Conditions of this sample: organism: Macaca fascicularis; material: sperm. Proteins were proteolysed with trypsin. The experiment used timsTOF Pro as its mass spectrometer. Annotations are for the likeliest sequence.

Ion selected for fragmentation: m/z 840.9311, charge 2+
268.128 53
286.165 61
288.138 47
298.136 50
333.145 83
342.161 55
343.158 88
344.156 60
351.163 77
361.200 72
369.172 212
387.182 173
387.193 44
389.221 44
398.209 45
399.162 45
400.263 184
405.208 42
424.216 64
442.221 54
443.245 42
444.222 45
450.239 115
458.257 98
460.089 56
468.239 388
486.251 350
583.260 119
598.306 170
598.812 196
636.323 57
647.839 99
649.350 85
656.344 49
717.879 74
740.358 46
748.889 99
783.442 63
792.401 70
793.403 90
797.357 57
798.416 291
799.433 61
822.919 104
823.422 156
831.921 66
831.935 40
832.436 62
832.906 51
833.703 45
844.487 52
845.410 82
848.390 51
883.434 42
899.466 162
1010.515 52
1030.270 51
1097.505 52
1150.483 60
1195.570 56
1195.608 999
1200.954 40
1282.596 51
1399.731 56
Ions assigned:
y3 +KPR: 400.263
y6 +PWD: 798.416
y7 +T: 899.466
y7²⁺: 450.239
y10 +PAQ: 1195.608
y10²⁺: 598.306
y11²⁺ +V: 647.839
y13²⁺ +TT: 748.889
y14²⁺ +S: 792.401
b4: 387.182
b5 +V: 486.251
b9: 883.434
b3-H2O: 268.128
b4-H2O: 369.172
b5-H2O: 468.239
b7-H2O: 636.323
a5: 458.257
p-H2O²⁺: 831.935
int PWD: 399.162
y10²⁺ M+1: 598.812
p-H2O²⁺ M+1: 832.436
Candidate: PSTTVPAQTPWDKPR, confident, 99%
Modifications: none
Monoisotopic mass: 1679.8631 Da
Error: -9.2 ppm
Cleavages seen: 7 of 14
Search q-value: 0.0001
Observed mass: 1679.848 Da
Order not fixed by the main ion series: P6-Q8, P10-D12, K13-R15